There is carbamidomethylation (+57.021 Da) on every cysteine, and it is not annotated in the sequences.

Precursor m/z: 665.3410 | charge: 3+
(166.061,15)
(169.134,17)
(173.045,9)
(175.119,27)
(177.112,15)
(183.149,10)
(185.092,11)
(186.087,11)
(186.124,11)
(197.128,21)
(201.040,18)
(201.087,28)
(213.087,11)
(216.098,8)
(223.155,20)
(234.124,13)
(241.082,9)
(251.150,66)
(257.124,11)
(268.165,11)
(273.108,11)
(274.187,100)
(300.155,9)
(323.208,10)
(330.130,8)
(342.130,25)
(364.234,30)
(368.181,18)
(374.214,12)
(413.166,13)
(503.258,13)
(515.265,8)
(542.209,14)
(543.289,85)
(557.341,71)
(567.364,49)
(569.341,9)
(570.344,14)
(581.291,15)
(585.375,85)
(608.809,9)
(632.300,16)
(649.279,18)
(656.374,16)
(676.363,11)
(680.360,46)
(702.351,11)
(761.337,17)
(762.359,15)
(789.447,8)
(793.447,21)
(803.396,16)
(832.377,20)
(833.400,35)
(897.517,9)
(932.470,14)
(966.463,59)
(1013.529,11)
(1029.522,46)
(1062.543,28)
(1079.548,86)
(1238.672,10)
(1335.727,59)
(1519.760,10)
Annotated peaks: 175.119 [y1 +R]; 274.187 [y2 +V]; 543.289 [y5 +PGD]; 656.374 [y6 +I]; 1013.529 [y9 +EEV]; 1238.672 [y11 +PK]; 1335.727 [y12 +P]; 213.087 [b2-H2O]; 342.130 [b3-H2O]; 413.166 [b4-H2O]; 542.209 [b5-H2O]; 268.165 [int(IPG)]; 300.155 [int(AEV)]; 323.208 [int(PPK)]; 330.130 [int(EAE)]; 581.291 [int(PPKEE)]; 680.360 [int(PPKEEV)]
Putative peptide: ETEAEVPPKEEVIPGDVR, strong, 90%
Theoretical neutral mass: 1993.0004 Da
Error: +0.4 ppm
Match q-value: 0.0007
Protein's organism: Mus musculus

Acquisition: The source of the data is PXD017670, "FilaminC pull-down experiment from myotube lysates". The study covers Homo sapiens and Mus musculus. C2 myotube lysate incubated with Ni-NTA beads carrying His-tagged FLNc d1-3 or d18-21; elution in Laemmli buffer, SDS-PAGE, one band per lane, in-gel tryptic digest; nano-LC (µPAC C18, 1 h gradient) on Q Exactive Plus, HCD. Sample details: strain: C2 myotubes; material: myotube lysate pull-down eluate (gel band). Protein cleavage by trypsin. Multiply charged fragments may be listed at their singly charged m/z, since the data were charge-deconvoluted.